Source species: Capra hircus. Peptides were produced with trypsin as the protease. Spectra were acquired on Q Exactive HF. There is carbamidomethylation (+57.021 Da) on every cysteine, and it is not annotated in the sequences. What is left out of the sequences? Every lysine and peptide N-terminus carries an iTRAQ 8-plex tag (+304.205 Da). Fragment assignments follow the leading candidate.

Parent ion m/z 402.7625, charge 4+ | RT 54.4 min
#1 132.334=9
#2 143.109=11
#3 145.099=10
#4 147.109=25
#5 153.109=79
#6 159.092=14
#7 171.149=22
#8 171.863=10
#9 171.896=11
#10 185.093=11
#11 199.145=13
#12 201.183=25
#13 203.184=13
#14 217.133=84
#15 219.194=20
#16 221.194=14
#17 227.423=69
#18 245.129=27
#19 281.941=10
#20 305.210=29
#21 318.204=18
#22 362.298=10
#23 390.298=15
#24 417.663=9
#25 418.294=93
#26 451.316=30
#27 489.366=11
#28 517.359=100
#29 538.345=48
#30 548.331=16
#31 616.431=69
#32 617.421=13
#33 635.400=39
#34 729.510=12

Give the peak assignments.
171.149	int(VV-CO)
185.093	int(PS)
199.145	int(VV)
217.133	int(PF-CO)
245.129	int(PF)
305.210	whole tag
318.204	y3++
390.298	a1
418.294	b1
451.316	y1
489.366	a2
517.359	b2
538.345	y2
616.431	b3
635.400	y3
729.510	b4

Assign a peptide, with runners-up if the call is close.
LVVLPFPSK (0.99)

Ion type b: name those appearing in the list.
b1, b2, b3 and b4.

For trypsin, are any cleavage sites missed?
Zero.

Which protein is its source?
Fetuin B (FETUB, A0A452FD71), residues 358 to 366; it is shared, with other genes numbering 1.

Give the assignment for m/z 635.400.
m/z 635.400 = y3; the last 3 residues (PSK), charge 1+.